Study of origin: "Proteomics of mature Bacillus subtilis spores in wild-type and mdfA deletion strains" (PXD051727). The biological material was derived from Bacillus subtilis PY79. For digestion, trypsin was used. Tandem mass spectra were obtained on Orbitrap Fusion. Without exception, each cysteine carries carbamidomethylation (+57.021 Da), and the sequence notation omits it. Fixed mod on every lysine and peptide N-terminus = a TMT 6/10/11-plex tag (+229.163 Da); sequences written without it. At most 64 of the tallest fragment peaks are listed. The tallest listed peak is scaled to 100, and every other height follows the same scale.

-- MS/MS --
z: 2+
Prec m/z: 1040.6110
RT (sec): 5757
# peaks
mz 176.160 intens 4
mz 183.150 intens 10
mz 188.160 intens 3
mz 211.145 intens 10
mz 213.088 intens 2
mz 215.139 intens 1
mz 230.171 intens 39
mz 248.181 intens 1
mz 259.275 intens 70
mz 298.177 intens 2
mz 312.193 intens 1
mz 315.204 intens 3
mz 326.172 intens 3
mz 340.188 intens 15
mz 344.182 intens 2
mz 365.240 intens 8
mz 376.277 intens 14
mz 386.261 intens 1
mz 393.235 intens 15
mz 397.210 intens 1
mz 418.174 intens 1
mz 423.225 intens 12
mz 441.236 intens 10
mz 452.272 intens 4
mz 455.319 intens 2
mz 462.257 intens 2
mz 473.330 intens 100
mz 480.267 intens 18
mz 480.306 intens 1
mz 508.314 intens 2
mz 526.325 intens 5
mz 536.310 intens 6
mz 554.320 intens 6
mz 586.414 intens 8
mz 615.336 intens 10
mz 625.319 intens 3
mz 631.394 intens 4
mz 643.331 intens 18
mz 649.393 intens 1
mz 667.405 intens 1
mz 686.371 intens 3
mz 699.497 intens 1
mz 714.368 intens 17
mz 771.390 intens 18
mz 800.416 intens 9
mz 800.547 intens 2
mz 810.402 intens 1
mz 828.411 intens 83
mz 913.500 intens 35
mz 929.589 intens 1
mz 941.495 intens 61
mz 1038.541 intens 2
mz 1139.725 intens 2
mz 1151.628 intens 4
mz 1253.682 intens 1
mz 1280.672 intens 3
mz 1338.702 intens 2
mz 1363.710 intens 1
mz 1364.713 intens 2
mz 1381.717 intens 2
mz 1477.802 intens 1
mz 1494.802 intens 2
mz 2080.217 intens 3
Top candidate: YSYAGGIPLETLIPK
Est. probability: 99%
Molecular formula: C93[13C]8H160N18[15N]2O26
Calculated monoisotopic mass: 2079.2022 Da
Explained intensity: 82%
Protein: Malate dehydrogenase (mdh, P49814)
Protein's organism: Bacillus subtilis
Precursor neutral mass: 2079.207 Da
Order not shown by the fragments: none
Interpreted peaks: [(376.277, "y1"), (473.330, "y2"), (586.414, "y3"), (699.497, "y4"), (800.547, "y5"), (929.589, "y6"), (1139.725, "y8"), (393.235, "b1"), (480.267, "b2"), (643.331, "b3"), (714.368, "b4"), (771.390, "b5"), (828.411, "b6"), (941.495, "b7"), (1038.541, "b8"), (1151.628, "b9"), (1280.672, "b10"), (1381.717, "b11"), (1494.802, "b12"), (455.319, "y2-H2O"), (462.257, "b2-H2O"), (625.319, "b3-H2O"), (810.402, "b6-H2O"), (1363.710, "b11-H2O"), (365.240, "a1"), (452.272, "a2"), (615.336, "a3"), (686.371, "a4"), (800.416, "a6"), (913.500, "a7"), (2080.217, "precursor"), (183.150, "int IP-CO"), (211.145, "int IP"), (215.139, "int TL"), (326.172, "int LET-H2O"), (340.188, "int PLE"), (344.182, "int LET"), (441.236, "int PLET"), (554.320, "int PLETL"), (667.405, "int PLETLI"), (230.171, "intact tag"), (1364.713, "b11-H2O M+1")]